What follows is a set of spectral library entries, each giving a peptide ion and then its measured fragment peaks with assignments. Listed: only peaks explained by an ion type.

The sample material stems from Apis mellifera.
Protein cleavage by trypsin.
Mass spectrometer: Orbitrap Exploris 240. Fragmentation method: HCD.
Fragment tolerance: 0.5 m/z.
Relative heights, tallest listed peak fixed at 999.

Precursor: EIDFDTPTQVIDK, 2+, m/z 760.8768
129.18(341) y1-18
147.23(338) y1
215.20(999) a2
225.24(348) b2-18
243.18(203) b2
245.23(303) y2-17
262.26(270) y2
340.21(474) b3-18
358.21(216) b3
375.21(306) y3
800.59(420) y7
1016.63(178) y9
Match confidence: secure

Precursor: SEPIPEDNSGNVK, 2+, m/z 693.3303
129.27(40) y1-18
147.27(50) y1
189.23(189) a2
199.23(51) b2-18
217.20(263) b2
314.23(266) b3
342.24(46) y3-18
417.34(53) y4
480.30(276) y9^2
504.37(57) y5
618.44(100) y6
733.45(129) y7
862.52(83) y8
942.53(79) y9-17
959.61(999) y9
960.56(471) y9 M+1
1169.69(58) y11
1170.69(41) y11 M+1
Match confidence: secure

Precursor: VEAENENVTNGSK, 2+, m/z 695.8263
201.18(999) a2
229.19(863) b2
272.22(119) a3
291.24(146) y3
300.26(212) b3
405.25(202) y4
506.15(481) y5
507.17(141) y5 M+1
719.42(225) y7
848.43(184) y8
849.53(118) y8 M+1
962.57(222) y9
963.61(117) y9 M+1
1162.74(320) y11
1163.62(192) y11 M+1
Match confidence: secure

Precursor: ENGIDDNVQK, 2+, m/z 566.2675
129.16(408) y1-18
147.22(366) y1
226.20(522) b2-18
244.14(127) b2
257.20(252) y2-18
258.19(457) y2-17
275.23(358) y2
283.20(568) b3-18
301.16(156) b3
374.36(161) y3
416.30(128) y7^2
488.32(213) y4
603.37(217) y5
718.42(999) y6
719.43(372) y6 M+1
888.58(266) y8
889.54(131) y8 M+1
Match confidence: secure